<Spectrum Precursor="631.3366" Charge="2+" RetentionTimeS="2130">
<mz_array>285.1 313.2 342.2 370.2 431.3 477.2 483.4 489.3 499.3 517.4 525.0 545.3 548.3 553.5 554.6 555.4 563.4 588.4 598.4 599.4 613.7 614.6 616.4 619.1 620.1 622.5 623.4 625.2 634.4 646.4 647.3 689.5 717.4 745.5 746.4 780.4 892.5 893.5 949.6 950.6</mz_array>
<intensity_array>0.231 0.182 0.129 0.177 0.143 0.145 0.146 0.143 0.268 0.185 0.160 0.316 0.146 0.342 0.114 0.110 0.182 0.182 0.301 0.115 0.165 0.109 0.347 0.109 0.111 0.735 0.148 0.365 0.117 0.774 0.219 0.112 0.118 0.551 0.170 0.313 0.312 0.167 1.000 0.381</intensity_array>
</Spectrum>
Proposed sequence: GVGVGFVTNNAAR
Confidence: 0.99
Lower-ranked matches: none
PTMs: none
Elemental formula: C54H88N18O17
Matched intensity: 76%
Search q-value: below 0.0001
Measured neutral mass: 1260.659 Da
Order not shown by the fragments: G1-V2, N10-R13
Peaks accounted for: 285.1 -> a4; 313.2 -> b4; 342.2 -> a5; 370.2 -> b5; 431.3 -> y4; 489.3 -> a6; 499.3 -> b6-18; 517.4 -> b6; 525.0 -> y10^2; 545.3 -> y5; 553.5 -> y11^2; 588.4 -> a7; 598.4 -> b7-18; 599.4 -> b7-18 M+1; 616.4 -> b7; 622.5 -> parent-18^2; 646.4 -> y6; 647.3 -> y6 M+1; 717.4 -> b8; 745.5 -> y7; 746.4 -> y7 M+1; 892.5 -> y8; 893.5 -> y8 M+1; 949.6 -> y9; 950.6 -> y9 M+1

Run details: Sampled organism(s): Cutibacterium granulosum DSM 20700. The peptides come from proteins digested with trypsin. Run on Orbitrap Fusion Lumos, fragmented with CID. Low-resolution MS/MS; allow 0.5 m/z on fragment masses.